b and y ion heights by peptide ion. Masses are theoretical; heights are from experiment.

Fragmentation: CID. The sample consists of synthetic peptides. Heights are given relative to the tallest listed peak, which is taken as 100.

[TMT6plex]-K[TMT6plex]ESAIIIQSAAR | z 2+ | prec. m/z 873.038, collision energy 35
317.193(2.0)[y3+] 404.225(7.0)[y4+] 436.272(2.0)[y8++] 471.790(1.0)[y9++] 515.306(8.0)[y10++] 532.284(13.0)[y5+]
550.858(100.0)[b6++] 587.428(61.0)[b1+] 607.400(72.0)[b7++] 645.368(28.0)[y6+] 671.429(74.0)[b8++] 714.945(31.0)[b9++]
716.471(59.0)[b2+] 750.464(16.0)[b10++] 758.452(41.0)[y7+] 785.982(51.0)[b11++] 803.503(22.0)[b3+] 874.540(13.0)[b4+]
942.573(24.0)[y9+] 987.624(66.0)[b5+] 1029.605(87.0)[y10+] 1100.708(69.0)[b6+] 1158.648(85.0)[y11+] 1213.792(40.0)[b7+]
1341.851(22.0)[b8+] 1428.883(6.0)[b9+] 1499.920(8.0)[b10+] 1570.957(35.0)[b11+]

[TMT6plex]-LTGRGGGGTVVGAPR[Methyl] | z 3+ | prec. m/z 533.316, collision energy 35
189.135(5.0)[y1+] 257.161(1.0)[y5++] 286.187(6.0)[y2+] 329.216(13.0)[b4++] 343.254(18.0)[b1+] 357.224(4.0)[y3+]
357.727(3.0)[b5++] 385.730(2.0)[y8++] 386.237(1.0)[b6++] 414.240(2.0)[y9++] 414.246(37.0)[y4+] 414.748(2.0)[b7++]
442.751(3.0)[y10++] 443.259(4.0)[b8++] 444.302(7.0)[b2+] 471.262(10.0)[y11++] 493.783(18.0)[b9++] 501.323(21.0)[b3+]
513.314(40.0)[y5+] 543.317(39.0)[b10++] 577.823(9.0)[y13++] 592.851(25.0)[b11++] 612.383(15.0)[y6+] 621.362(48.0)[b12++]
628.347(100.0)[y14++] 656.880(51.0)[b13++] 657.424(60.0)[b4+] 705.407(23.0)[b14++] 713.430(21.0)[y7+] 714.446(18.0)[b5+]
770.452(4.0)[y8+] 771.467(2.0)[b6+] 827.473(3.0)[y9+] 828.489(1.0)[b7+] 884.495(8.0)[y10+] 885.510(1.0)[b8+]
941.516(15.0)[y11+] 986.558(2.0)[b9+] 1085.626(2.0)[b10+] 1312.753(2.0)[b13+]

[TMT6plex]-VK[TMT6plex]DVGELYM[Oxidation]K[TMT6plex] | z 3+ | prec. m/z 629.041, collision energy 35
329.239(2.0)[b1+] 343.691(9.0)[y3++] 376.276(12.0)[y1+] 400.233(11.0)[y4++] 401.265(100.0)[b3++] 450.800(16.0)[b4++]
479.310(6.0)[b5++] 523.311(14.0)[y2+] 542.799(3.0)[y7++] 543.832(43.0)[b6++] 600.374(54.0)[b7++] 681.905(41.0)[b8++]
686.497(17.0)[b2+] 755.423(7.0)[b9++] 778.942(5.0)[y9++] 799.459(8.0)[y4+] 801.523(4.0)[b3+] 900.592(1.0)[b4+]
928.501(2.0)[y5+] 957.613(1.0)[b5+] 985.523(6.0)[y6+] 1084.591(15.0)[y7+] 1086.656(5.0)[b6+] 1199.740(4.0)[b7+]